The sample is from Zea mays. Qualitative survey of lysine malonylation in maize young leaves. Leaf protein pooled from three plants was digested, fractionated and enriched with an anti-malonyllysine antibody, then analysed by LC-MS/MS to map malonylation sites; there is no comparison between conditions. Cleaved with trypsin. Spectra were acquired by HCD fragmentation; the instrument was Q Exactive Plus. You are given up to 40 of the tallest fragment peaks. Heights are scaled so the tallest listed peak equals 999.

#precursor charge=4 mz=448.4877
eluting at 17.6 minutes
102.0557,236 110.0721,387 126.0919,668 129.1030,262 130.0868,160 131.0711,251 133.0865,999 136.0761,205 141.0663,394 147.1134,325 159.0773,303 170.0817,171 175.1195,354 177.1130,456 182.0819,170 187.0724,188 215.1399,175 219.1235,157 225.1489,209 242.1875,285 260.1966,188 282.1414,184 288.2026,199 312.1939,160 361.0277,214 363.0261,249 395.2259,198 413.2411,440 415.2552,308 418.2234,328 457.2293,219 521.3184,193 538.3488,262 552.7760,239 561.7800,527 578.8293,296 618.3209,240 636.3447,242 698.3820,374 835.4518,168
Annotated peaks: 175.12 = y1+ +R, 288.20 = y2+ +L, 538.35 = y4+ +HI, 698.38 = y5+ +C[Carbamidomethyl], 418.22 = y6++ +H, 561.78 = y9++ +GTE, 618.32 = y10++ +L, 457.23 = b3+ +LEK[Malonyl], 521.32 = y4-NH3+, 552.78 = y9-H2O++, 215.14 = a2+, 102.06 = imm(E), 110.07 = imm(H)
Suggested sequence: LEK[Malonyl]VLGTEHC[Carbamidomethyl]HILR
How sure: 0.99
Mods: malonylation on K3 and carbamidomethylation on C10 | Mass error: +4.0 ppm | Intensity explained: 32% | Observed mass: 1789.922 Da